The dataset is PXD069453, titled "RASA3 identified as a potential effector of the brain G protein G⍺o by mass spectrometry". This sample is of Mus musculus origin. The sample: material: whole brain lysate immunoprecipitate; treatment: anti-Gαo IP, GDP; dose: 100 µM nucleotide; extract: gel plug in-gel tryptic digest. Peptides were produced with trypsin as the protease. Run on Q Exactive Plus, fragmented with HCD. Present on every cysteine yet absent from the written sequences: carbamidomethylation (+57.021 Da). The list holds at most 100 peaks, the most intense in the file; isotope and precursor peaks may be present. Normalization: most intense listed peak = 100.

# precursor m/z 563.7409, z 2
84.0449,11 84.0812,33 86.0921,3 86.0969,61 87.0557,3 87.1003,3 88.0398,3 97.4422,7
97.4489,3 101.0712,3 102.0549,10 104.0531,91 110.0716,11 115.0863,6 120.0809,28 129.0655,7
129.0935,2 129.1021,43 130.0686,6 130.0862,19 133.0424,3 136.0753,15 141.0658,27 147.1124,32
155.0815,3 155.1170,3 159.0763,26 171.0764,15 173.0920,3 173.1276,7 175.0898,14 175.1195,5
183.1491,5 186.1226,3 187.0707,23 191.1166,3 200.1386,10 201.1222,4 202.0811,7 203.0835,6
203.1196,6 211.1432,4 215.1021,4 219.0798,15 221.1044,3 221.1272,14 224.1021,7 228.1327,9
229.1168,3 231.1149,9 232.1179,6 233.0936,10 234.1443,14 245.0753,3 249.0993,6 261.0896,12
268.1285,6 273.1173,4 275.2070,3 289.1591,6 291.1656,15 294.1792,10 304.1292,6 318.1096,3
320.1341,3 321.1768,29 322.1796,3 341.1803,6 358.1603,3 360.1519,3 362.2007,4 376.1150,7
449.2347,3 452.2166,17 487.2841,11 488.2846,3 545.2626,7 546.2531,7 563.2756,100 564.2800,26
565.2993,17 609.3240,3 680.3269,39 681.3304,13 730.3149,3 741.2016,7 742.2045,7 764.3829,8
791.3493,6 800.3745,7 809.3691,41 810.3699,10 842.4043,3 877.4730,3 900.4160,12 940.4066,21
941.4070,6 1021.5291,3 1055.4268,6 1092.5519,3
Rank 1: ADMEDLMSSK (high)
Mods: none
Monoisotopic mass: 1125.4682 Da
Explained intensity: 52%
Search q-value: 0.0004
Measured neutral mass: 1125.467 Da
Labelled peaks: M immonium 104.0531, L/I immonium 86.0969, y1-H2O 129.1021, y7 809.3691, y6 680.3269, K-NH3 immonium 84.0812, y1 147.1124, y3 321.1768, a2 159.0763, b2 187.0707, y8 940.4066, y1-NH3 130.0862, y4 452.2166, int MS 219.0798, y2 234.1443, y6 M+1 681.3304, int ME 261.0896, E-H2O immonium 84.0449, y7 M+1 810.3699, E immonium 102.0549, int ME-CO 233.0936, int DME 376.1150, y9 1055.4268, y8 M+1 941.4070, int DL-CO 201.1222, int EDL 358.1603, b3 318.1096, y3 M+1 322.1796, L/I immonium M+1 87.1003, D immonium 88.0398, int DL 229.1168, int ED 245.0753